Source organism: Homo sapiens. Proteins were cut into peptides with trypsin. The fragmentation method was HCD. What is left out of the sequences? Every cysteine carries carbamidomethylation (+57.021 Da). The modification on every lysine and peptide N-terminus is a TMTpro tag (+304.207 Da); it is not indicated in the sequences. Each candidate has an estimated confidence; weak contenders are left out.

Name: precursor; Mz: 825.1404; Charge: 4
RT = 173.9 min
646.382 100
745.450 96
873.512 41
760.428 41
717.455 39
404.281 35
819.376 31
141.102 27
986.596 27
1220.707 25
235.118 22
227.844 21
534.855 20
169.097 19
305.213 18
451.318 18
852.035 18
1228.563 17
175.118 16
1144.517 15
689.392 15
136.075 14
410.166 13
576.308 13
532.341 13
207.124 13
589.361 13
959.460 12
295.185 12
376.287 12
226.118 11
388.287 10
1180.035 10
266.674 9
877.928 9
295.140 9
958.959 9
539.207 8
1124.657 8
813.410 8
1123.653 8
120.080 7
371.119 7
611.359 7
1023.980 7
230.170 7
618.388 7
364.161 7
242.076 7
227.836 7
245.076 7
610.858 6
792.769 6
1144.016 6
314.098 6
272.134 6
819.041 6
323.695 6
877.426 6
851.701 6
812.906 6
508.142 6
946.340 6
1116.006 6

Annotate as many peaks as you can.
646.382 = b4+ | 745.450 = b5+ | 873.512 = y8+ | 760.428 = y7+ | 717.455 = a5+ | 404.281 = b1+ | 141.102 = internal PA-CO | 986.596 = y9+ | 1220.707 = y11+ | 235.118 = internal PH | 169.097 = internal PA | 305.213 = whole tag | 852.035 = y22+++ iso1 | 175.118 = y1+ | 1144.517 = y20-H3PO4++ iso1 | 689.392 = y6+ | 136.075 = imm Y | 576.308 = y5+ | 532.341 = b2+ | 207.124 = internal PH-CO | 589.361 = b3+ | 959.460 = y16++ iso1 | 376.287 = a1+ | 226.118 = internal PAG | 877.928 = y15++ iso1 | 958.959 = y16++ | 1124.657 = y10+ iso1 | 813.410 = y14++ iso1 | 1123.653 = y10+ | 611.359 = y11++ iso1 | 618.388 = a4+ | 245.076 = internal DE | 610.858 = y11++ | 1144.016 = y20-H3PO4++ | 272.134 = y2-NH3+ | 877.426 = y15++ | 851.701 = y22+++ | 812.906 = y14++ | 508.142 = internal PAGS(ph)D

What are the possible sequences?
VQGGVPAGS(ph)DEYEDECPHLIALSSLNR 98%

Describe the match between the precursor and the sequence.
Taking 825.1409 as the calculated m/z, the error equals -0.6 ppm.

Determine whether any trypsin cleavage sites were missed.
No missed cleavages.

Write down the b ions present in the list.
b1, b2, b3, b4 and b5.